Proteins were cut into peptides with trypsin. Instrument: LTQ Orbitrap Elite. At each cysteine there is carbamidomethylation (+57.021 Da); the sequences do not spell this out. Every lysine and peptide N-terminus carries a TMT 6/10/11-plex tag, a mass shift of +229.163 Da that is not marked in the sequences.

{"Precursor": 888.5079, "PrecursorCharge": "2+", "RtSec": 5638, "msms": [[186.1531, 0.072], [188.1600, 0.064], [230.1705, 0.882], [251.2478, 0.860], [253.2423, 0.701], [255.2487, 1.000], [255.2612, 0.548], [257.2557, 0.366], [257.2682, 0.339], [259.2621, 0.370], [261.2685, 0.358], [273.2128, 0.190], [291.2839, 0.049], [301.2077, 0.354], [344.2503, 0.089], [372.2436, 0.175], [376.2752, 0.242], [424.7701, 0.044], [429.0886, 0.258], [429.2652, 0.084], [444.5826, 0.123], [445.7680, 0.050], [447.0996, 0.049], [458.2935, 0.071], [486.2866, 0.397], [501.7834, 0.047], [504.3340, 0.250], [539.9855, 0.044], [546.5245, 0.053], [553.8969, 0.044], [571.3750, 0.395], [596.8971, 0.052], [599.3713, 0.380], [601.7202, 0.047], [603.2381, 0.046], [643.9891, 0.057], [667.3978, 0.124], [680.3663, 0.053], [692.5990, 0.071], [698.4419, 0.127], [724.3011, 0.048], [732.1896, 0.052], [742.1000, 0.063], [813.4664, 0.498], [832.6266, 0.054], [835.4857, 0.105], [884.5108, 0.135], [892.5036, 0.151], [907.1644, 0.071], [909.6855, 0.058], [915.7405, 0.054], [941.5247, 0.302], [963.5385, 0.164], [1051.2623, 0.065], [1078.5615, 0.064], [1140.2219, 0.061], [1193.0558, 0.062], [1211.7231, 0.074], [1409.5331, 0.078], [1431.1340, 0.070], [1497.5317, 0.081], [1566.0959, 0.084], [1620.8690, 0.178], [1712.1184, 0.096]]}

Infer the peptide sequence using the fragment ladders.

Precursor m/z 888.5079, charge 2+, neutral mass 1775.001 Da.

Here is the y series, read from the C-terminus and starting from water plus a proton (19.018):
y1 376.2752: +357.2574 = K(+229.16)
y2 504.3340: +128.0588 = Q
y3 667.3978: +163.0638 = Y
y5 835.4857: +168.0879 = possibly A + P
y6 892.5036: +57.0179 = G
y7 963.5385: +71.0349 = A
From the last y ion to the intact peptide (MH+): 812.47 = an open gap

b ladder (N-terminus first), start = proton (1.007):
b1 301.2077: +300.2004 = A with the terminal +229.16
b2 372.2436: +71.0359 = A
b3 429.2652: +57.0216 = G
b4 486.2866: +57.0214 = G
b5 599.3713: +113.0847 = L/I
b6 698.4419: +99.0706 = V
b7 813.4664: +115.0245 = D
b8 884.5108: +71.0444 = A
b9 941.5247: +57.0139 = G

Sequence with mass gaps: AAGGLVDAG<168.0879>YQK. Any L could be I.

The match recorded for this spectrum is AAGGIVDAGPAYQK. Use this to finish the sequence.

168.0879 Da is PA, whose residues add up to 168.090.
Calculated mass 1774.998 Da; observed 1775.001 Da.

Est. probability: 99%
Peak assignments: 376.2752 [y1], 504.3340 [y2], 667.3978 [y3], 835.4857 [y5], 892.5036 [y6], 963.5385 [y7], 301.2077 [b1], 372.2436 [b2], 429.2652 [b3], 486.2866 [b4], 599.3713 [b5], 698.4419 [b6], 813.4664 [b7], 884.5108 [b8], 941.5247 [b9], 273.2128 [a1], 344.2503 [a2], 458.2935 [a4], 571.3750 [a5], 230.1705 [cleaved tag]